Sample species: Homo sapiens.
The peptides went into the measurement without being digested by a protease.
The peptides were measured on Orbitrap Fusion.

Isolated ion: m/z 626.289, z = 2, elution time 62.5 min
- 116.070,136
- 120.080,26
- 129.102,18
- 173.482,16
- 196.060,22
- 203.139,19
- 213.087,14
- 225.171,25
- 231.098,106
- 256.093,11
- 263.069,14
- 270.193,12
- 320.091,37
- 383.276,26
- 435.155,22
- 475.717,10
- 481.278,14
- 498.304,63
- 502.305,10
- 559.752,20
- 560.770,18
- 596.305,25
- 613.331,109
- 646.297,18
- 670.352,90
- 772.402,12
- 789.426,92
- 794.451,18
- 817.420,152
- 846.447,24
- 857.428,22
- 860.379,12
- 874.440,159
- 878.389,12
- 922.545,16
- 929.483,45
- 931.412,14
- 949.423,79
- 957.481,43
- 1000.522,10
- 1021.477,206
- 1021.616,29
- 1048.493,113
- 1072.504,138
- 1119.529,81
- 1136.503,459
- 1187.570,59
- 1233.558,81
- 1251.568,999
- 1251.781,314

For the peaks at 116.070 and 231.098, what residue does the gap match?
Gap 115.028: aspartate (D), residue mass 115.027.

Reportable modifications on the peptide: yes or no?
Yes - oxidation on M9.

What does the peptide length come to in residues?
Residue count: 11.

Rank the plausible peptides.
- RLLDDGFGM[Oxidation]DP - 99%

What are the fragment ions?
116.07 is y1; 120.08 is immonium F; 213.09 is y2-H2O; 231.10 is y2; 263.07 is int. M[Oxidation]D; 270.19 is b2; 320.09 is int. GM[Oxidation]D; 383.28 is b3; 435.16 is y4; 481.28 is b4-NH3; 498.30 is b4; 559.75 is b10-H2O++; 596.31 is b5-NH3; 613.33 is b5; 670.35 is b6; 789.43 is a7; 817.42 is b7; 846.45 is a8; 874.44 is b8; 957.48 is b9-CH4SO; 1021.48 is b9; 1072.50 is b10-CH4SO; 1136.50 is b10; 1251.57 is prec